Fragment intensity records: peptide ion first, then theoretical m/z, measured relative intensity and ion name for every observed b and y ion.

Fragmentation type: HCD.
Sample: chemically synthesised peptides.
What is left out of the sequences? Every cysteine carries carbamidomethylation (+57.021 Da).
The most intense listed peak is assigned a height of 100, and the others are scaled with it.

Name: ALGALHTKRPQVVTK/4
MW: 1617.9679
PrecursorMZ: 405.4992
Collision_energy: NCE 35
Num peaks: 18
147.1128 38 y1
185.1284 22 b2
242.1499 11 b3
248.1605 27 y2
347.2289 3 y3
398.5753 32 y10+++
436.2700 15 y11+++
459.9490 13 y12+++
478.3060 9 y8++
478.9562 100 y13+++
516.6509 9 y14+++
528.8298 47 y9++
597.3593 47 y10++
636.8804 7 b12++
653.9013 20 y11++
671.4086 6 y6
717.9306 14 y13++
1056.6523 6 y9

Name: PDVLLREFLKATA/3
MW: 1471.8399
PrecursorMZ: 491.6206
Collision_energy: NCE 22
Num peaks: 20
191.1026 14 y2
213.0870 41 b2
262.1397 3 y3
312.1554 16 b3
347.7159 7 b6++
390.2347 2 y4
412.2372 4 b7++
425.2395 3 b4
468.2691 16 y8++
485.7715 5 b8++
503.3188 2 y5
524.8111 21 y9++
542.3135 2 b9++
581.3531 44 y10++
606.3610 8 b10++
630.8873 89 y11++
641.8795 14 b11++
688.4008 100 y12++
779.4298 2 y7
1083.6198 3 b9

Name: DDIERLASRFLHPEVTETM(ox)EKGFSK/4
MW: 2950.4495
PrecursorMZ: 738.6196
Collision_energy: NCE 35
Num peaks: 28
147.1128 13 y1
231.0612 2 b2
234.1448 10 y2
381.2133 4 y3
438.2347 11 y4
472.2313 8 y8++
485.2564 4 b12+++
517.6073 2 b13+++
528.7753 3 b9++
560.6215 34 b14+++
566.3297 9 y5
593.6443 10 b15+++
602.3094 3 b10++
627.3269 3 b16+++
629.2889 2 b5
658.8515 11 b11++
695.3723 8 y6
727.3810 100 b12++
749.8583 6 y13++
840.4286 23 b14++
842.4077 5 y7
889.9628 9 b15++
940.4867 4 b16++
943.4553 6 y8
1005.0080 7 b17++
1072.4979 3 y9
1162.0912 3 y20++
1173.5457 4 y10